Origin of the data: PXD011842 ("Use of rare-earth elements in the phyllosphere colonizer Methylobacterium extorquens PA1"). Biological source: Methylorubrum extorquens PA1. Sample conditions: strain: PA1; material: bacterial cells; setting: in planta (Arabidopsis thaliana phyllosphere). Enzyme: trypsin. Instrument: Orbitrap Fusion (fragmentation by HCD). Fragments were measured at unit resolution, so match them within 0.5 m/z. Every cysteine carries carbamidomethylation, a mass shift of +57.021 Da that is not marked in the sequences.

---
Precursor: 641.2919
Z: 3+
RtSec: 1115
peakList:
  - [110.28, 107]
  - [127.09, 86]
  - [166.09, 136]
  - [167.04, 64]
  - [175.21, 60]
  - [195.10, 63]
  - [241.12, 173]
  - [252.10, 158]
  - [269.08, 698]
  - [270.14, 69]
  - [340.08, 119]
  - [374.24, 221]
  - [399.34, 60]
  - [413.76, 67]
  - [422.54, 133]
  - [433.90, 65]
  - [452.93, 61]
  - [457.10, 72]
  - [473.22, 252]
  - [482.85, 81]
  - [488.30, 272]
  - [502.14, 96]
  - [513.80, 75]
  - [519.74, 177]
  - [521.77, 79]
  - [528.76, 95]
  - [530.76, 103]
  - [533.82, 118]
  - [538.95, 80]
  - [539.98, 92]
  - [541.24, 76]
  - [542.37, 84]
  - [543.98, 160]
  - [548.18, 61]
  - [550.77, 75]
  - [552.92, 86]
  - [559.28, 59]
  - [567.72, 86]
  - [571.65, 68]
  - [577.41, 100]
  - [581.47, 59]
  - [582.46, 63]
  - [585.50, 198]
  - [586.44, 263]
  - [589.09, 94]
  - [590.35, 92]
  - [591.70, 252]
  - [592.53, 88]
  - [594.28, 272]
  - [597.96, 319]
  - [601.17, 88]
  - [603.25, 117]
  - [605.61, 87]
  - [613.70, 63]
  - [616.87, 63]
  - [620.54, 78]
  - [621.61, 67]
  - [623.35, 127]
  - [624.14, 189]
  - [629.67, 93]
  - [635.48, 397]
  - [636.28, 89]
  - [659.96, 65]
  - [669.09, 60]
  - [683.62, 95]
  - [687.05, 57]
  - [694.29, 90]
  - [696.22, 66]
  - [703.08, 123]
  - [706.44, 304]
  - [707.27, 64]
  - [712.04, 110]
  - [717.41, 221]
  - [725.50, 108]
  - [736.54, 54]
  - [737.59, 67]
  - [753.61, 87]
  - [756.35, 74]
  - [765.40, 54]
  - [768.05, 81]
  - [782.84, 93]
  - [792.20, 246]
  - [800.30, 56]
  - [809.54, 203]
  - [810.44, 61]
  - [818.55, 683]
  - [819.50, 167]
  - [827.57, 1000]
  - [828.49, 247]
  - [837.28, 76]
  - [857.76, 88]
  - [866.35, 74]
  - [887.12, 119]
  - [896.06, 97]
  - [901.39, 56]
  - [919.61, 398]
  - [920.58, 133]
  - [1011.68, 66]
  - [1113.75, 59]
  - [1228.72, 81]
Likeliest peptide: MHACGHDGHTTMLVGAAR [0.99]
Modifications: only the fixed ones; Elemental formula: C77H124N28O24S3; Mass error: +1.7 ppm; Intensity explained: 51%; Cleavages seen: 15 of 17; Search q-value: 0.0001
Peak assignments:
ion	m/z
y1	175.21
y4	374.24
y5	473.22
y6	586.44
y7	717.41
y8	818.55
y9	919.61
y11	1113.75
y12	1228.72
y13++	683.62
y14++	712.04
y15++	792.20
y16++	827.57
y17++	896.06
y17+++	597.96
b2	269.08
b3	340.08
b6	694.29
b8	866.35
b8++	433.90
b9++	502.14
b10++	552.92
b11++	603.25
b12++	669.09
b13++	725.50
b10-H2O++	543.98
b11-H2O++	594.28
a2	241.12
p-H2O+++	635.48
imm(H)	110.28
y8 M+1	819.50
y9 M+1	920.58